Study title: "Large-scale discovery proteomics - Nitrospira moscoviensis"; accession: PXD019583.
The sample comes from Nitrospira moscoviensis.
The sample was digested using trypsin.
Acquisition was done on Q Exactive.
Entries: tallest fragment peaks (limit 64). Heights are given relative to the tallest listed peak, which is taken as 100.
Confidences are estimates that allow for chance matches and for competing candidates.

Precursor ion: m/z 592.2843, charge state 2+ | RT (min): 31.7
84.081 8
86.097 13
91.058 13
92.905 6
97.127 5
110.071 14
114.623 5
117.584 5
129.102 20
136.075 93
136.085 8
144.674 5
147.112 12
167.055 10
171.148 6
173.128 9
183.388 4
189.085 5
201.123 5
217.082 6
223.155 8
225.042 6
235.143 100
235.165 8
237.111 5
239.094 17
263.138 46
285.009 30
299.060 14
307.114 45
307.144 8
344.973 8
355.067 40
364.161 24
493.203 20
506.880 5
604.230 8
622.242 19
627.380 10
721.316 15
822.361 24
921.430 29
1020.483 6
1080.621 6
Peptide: YVVTVEEGC[Carbamidomethyl]K (confidence 0.99)
PTMs: carbamidomethylation on C9
Formula: C51H82N12O18S
Mass error: -4.2 ppm
Matched intensity: 59%
Cleavages seen: 9 of 9
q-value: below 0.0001
Organism: Nitrospira moscoviensis
Observed mass: 1182.554 Da
Stretches of unproven order: none
Peaks accounted for:
mz,ion
84.081,imm. K-NH3
129.102,y1-H2O
136.075,imm. Y
147.112,y1
173.128,int(VT-CO)
201.123,int(VT)
235.143,a2
263.138,b2
307.144,y2
364.161,y3
493.203,y4
604.230,y5-H2O
622.242,y5
721.316,y6
822.361,y7
921.430,y8
1020.483,y9